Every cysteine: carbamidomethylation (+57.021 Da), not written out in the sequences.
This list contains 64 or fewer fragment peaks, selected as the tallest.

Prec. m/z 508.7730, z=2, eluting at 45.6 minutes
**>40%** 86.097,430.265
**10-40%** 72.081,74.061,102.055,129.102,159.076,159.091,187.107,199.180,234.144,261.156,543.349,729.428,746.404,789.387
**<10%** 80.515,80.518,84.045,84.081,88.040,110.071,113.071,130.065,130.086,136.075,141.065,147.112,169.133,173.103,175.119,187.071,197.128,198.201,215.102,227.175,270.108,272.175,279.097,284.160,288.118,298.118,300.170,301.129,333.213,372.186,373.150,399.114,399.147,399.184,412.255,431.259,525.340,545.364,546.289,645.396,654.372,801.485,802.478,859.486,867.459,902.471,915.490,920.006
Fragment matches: y1 = 147.112, y2 = 234.144, y3 = 333.213, y4 = 430.265, y5 = 543.349, y5++ = 272.175, y6 = 729.428, y8 = 915.490, b2 = 159.076, b3 = 288.118, y1-H2O = 129.102, y1-NH3 = 130.086, y4-H2O = 412.255, y5-H2O = 525.340, b2-H2O = 141.065, b3-H2O = 270.108, a1 = 74.061, internal PV-CO = 169.133, internal GE = 187.071, internal VS = 187.107, internal PV = 197.128, internal PVS = 284.160, internal WL = 300.170, internal GEW = 373.150, immonium V = 72.081, immonium E-H2O = 84.045, immonium K-NH3 = 84.081, immonium L/I = 86.097, immonium E = 102.055, immonium W = 159.091
Sequence: TGEWLPVSK - firm, 99%
Modified residues: none; Formula: C47H73N11O14; Theoretical neutral mass: 1015.5338 Da; Bonds covered: 8 of 8; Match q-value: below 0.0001

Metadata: In terms of species, the sample is from Schistosoma mansoni. Conditions of this sample: material: esophageal fragment of adult worm; time: adult, 45 days after mouse infection. The proteins underwent trypsin digestion. Mass spectrometer: Q Exactive HF.